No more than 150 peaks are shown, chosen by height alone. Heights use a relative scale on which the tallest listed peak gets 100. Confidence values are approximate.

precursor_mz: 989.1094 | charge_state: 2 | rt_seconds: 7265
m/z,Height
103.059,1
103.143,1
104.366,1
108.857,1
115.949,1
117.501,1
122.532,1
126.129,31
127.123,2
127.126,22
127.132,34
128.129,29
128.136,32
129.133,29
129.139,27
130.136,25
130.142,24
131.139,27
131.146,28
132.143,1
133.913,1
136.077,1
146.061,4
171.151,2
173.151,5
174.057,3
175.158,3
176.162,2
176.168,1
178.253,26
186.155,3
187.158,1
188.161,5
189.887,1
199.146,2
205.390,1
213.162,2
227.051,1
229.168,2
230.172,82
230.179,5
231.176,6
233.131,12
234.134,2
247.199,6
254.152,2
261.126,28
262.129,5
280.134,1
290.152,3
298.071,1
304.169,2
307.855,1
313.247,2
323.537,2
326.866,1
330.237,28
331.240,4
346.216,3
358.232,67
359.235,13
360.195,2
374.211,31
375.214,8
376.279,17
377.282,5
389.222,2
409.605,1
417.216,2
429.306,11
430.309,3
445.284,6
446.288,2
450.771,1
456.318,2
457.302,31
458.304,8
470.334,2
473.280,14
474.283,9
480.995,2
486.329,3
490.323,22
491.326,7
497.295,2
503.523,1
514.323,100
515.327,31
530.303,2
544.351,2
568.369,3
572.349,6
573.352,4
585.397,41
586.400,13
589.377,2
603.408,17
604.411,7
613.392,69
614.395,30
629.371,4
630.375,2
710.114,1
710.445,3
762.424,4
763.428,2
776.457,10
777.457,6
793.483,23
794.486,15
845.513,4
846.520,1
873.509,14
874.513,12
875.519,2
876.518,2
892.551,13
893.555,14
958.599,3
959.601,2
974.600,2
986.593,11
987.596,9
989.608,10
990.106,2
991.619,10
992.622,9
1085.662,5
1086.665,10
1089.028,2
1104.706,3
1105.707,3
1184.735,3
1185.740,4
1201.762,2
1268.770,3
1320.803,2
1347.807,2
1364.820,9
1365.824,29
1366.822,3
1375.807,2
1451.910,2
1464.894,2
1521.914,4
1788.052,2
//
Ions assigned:
  376.28 y1
  490.32 y2
  603.41 y3
  793.48 y4
  892.55 y5
  991.62 y6
  1104.71 y7
  1364.82 y9
  358.23 b1
  457.30 b2
  514.32 b3
  613.39 b4
  710.45 b5
  873.51 b6
  986.59 b7
  1085.66 b8
  1184.74 b9
  585.40 y3-H2O
  776.46 y4-NH3
  974.60 y6-NH3
  1347.81 y9-NH3
  497.30 b3-NH3
  330.24 a1
  429.31 a2
  486.33 a3
  845.51 a6
  958.60 a7
  171.15 internal VV-CO
  199.15 internal VV
  213.16 internal IV
  233.13 internal PY-CO
  254.15 internal GVP
  261.13 internal PY
  290.15 internal VW(+3.99)
  304.17 internal W(+3.99)L
  360.20 internal VPY
  374.21 internal PYI
  389.22 internal VVW(+3.99)
  417.22 internal GVPY
  473.28 internal VPYI
  572.35 internal PYIVV
  762.42 internal PYIVVW(+3.99)
  136.08 Imm-Y
  230.17 cleaved tag
  126.13 reporter
  127.12 reporter
  127.13 reporter
  127.13 reporter
  128.13 reporter
  128.14 reporter
  129.13 reporter
  129.14 reporter
  130.14 reporter
  130.14 reporter
  131.14 reporter
  131.15 reporter
  132.14 reporter M+1
  231.18 cleaved tag M+1
  234.13 internal PY-CO M+1
  262.13 internal PY M+1
  331.24 a1 M+1
  359.24 b1 M+1
  375.21 internal PYI M+1
  377.28 y1 M+1
  430.31 a2 M+1
  458.30 b2 M+1
  474.28 internal VPYI M+1
  491.33 y2 M+1
  515.33 b3 M+1
  573.35 internal PYIVV M+1
  586.40 y3-H2O M+1
  604.41 y3 M+1
  614.40 b4 M+1
  763.43 internal PYIVVW(+3.99) M+1
  777.46 y4-NH3 M+1
  794.49 y4 M+1
  846.52 a6 M+1
  874.51 b6 M+1
  875.52 b6 M+2
  876.52 b6 M+3
  893.56 y5 M+1
  959.60 a7 M+1
  987.60 b7 M+1
  992.62 y6 M+1
  1105.71 y7 M+1
  1185.74 b9 M+1
Putative IDs:
1) (+229.16)-QVGVPYIVVW(+3.99)LNK(+229.16), 90%
Bond coverage: 12 of 12
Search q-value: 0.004
Protein match: Elongation factor Tu (tuf, B8G1W4)
Neutral mass: 1976.204 Da
Order not shown by the fragments: none

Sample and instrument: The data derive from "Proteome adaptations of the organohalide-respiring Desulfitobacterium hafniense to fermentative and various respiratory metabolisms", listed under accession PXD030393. Sample species: Desulfitobacterium hafniense DCB-2. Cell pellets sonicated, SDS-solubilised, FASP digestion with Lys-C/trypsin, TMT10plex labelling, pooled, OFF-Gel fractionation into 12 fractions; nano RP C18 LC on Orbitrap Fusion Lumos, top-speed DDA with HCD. The sample: strain: DCB-2; material: cells; extract: OFF-Gel peptide fraction; fraction: 12. The enzyme used for digestion was trypsin. Instrument: Orbitrap Fusion Lumos (fragmentation by HCD).